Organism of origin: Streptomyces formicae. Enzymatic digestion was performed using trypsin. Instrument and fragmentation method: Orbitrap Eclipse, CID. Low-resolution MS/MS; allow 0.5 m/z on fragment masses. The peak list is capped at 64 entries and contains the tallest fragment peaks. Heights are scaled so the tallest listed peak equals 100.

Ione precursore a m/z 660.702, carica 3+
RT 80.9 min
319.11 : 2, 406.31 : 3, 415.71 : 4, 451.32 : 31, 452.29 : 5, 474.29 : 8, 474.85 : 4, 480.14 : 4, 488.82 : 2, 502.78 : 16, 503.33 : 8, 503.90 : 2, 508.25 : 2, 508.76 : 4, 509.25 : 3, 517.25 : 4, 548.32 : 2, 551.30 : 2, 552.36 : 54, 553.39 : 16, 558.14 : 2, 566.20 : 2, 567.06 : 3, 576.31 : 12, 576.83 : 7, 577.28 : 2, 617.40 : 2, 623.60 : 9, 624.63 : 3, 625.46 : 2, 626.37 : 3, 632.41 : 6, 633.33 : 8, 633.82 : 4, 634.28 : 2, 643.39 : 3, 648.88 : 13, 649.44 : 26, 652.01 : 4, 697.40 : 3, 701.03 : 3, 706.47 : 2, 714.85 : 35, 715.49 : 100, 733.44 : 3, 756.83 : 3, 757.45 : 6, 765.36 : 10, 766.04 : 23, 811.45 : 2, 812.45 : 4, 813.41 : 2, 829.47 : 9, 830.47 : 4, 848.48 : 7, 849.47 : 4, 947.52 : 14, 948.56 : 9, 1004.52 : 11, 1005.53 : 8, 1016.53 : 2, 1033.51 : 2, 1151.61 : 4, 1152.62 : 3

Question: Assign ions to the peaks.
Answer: 451.32 y1, 552.36 y2, 715.49 y3, 829.47 y4, 488.82 y5++, 1033.51 y6, 517.25 y6++, 632.41 b3, 733.44 b4, 848.48 b5, 947.52 b6, 474.29 b6++, 1004.52 b7, 502.78 b7++, 1151.61 b8, 576.31 b8++, 633.33 b9++, 714.85 b10++, 765.36 b11++, 697.40 y3-H2O, 812.45 y4-NH3, 1016.53 y6-NH3, 452.29 y1 isotope, 553.39 y2 isotope, 813.41 y4-NH3 isotope, 849.47 b5 isotope, 948.56 b6 isotope, 1005.53 b7 isotope, 1152.62 b8 isotope

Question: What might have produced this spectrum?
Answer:
* (+304.21)-DLVTDVGFNYTK(+304.21)	confident, 99%

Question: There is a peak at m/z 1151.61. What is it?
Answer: m/z 1151.61 is labelled b8, which refers to the first 8 residues (DLVTDVGF), charge 1+.

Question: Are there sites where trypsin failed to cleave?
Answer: No site was missed.

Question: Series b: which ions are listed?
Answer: b3, b4, b5, b6, b7, b8, b9, b10 and b11.